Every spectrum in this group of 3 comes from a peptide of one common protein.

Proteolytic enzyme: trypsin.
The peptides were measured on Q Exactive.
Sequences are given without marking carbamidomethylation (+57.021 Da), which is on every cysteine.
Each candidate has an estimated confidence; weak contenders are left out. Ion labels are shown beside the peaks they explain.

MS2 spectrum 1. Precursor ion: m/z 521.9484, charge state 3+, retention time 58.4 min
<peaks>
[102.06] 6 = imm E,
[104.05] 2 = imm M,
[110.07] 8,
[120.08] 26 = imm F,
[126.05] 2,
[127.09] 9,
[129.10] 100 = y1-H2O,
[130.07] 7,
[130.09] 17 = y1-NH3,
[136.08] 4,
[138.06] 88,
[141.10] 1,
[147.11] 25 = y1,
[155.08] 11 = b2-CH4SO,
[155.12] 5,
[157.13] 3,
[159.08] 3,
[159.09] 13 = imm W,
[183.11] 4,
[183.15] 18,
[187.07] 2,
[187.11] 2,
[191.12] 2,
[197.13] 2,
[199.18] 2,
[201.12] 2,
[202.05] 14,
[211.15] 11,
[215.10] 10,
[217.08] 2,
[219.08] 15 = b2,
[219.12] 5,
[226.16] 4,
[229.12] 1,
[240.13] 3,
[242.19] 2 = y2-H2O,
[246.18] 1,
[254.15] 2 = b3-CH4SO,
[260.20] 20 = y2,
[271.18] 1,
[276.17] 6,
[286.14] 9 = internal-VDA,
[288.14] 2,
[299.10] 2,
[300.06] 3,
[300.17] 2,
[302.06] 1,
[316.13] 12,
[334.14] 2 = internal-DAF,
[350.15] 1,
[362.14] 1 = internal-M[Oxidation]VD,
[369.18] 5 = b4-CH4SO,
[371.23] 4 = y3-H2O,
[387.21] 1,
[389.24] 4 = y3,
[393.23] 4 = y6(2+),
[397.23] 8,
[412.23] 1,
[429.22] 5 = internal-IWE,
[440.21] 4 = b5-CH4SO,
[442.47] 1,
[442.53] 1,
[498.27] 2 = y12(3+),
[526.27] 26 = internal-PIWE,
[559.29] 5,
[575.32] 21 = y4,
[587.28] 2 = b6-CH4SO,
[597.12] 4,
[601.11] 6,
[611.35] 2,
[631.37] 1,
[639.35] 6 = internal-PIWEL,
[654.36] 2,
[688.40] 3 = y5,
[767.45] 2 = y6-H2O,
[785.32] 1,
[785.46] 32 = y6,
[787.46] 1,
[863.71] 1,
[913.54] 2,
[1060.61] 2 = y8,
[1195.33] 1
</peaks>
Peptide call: AM[Oxidation]VDAFKPIWELK (prob. 99%)

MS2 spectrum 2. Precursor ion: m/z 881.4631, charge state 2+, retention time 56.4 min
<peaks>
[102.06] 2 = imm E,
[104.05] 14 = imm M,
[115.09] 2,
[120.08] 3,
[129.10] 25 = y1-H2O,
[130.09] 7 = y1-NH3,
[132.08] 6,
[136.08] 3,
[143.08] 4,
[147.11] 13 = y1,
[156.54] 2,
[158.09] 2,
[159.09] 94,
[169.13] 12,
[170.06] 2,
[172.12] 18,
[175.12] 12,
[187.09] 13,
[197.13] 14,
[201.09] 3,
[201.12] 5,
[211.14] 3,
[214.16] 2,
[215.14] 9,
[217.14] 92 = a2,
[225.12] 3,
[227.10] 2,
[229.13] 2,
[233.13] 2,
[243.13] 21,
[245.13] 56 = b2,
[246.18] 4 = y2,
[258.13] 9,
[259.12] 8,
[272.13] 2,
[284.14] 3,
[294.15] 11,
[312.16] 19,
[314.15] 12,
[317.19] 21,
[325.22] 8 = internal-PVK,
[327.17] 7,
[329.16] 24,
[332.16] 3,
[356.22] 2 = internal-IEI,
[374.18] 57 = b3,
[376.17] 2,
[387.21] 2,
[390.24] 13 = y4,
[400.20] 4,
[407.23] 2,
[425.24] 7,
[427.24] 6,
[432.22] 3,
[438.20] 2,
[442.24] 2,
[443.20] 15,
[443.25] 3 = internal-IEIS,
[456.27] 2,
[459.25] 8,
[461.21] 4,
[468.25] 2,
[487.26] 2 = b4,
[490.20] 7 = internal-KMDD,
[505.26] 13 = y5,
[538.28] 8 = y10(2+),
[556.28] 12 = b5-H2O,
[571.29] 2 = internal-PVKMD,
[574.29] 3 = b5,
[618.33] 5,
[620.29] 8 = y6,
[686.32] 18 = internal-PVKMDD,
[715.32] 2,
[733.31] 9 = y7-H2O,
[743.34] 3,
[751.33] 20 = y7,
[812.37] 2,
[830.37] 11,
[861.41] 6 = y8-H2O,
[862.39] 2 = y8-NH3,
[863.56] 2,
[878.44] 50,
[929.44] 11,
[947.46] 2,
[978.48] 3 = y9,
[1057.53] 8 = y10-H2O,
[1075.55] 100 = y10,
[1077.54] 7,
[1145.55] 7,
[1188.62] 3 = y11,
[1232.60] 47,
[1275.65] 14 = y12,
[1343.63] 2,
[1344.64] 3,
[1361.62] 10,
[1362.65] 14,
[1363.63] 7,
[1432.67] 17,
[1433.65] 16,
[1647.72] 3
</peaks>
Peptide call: MIEISIPVKMDDGSVK (prob. 99%)

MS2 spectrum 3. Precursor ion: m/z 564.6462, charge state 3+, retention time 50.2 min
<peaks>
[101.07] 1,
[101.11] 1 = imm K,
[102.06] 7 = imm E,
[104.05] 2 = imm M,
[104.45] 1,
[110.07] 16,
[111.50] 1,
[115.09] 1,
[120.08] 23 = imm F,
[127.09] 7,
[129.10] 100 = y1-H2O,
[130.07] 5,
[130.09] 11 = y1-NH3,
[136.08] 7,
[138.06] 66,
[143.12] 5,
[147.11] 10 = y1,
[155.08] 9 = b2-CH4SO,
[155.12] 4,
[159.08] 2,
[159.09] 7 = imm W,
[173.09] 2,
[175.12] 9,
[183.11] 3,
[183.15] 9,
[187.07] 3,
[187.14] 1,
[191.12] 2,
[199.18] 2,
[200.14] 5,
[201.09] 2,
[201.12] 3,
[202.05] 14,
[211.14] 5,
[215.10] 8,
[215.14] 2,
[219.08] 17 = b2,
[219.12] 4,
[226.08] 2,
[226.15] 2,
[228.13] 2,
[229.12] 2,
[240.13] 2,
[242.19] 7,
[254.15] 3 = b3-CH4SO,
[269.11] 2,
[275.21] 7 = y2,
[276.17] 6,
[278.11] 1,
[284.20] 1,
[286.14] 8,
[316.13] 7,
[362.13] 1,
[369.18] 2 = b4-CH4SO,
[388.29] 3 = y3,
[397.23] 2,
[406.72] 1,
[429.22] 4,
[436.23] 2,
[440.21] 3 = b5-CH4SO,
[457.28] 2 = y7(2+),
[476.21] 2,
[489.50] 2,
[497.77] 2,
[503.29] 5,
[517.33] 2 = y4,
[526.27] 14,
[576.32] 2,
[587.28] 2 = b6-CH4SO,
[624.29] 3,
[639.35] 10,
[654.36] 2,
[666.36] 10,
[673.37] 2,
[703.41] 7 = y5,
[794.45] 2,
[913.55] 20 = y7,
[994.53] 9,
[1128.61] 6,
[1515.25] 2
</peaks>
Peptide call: AM[Oxidation]VDAFKPIWELKK (prob. 99%)
Likely co-fragmented peptide: ANIHMGITAENIAEKYNITR, charge 4, m/z 565.55; its peaks: y1 175.12, y2 276.17, y4 503.29, b6 624.29, y5 666.36, y6 794.45

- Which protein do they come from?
  Glutamate dehydrogenase (gluD, A0A0B7GUB4, Treponema phagedenis).

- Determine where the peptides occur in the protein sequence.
  MIEISIPVKMDDGSVK (39-54), AMVDAFKPIWELK (380-392), AMVDAFKPIWELKK (380-393).

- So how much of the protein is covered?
  Of 421 residues, they cover 30 (7%).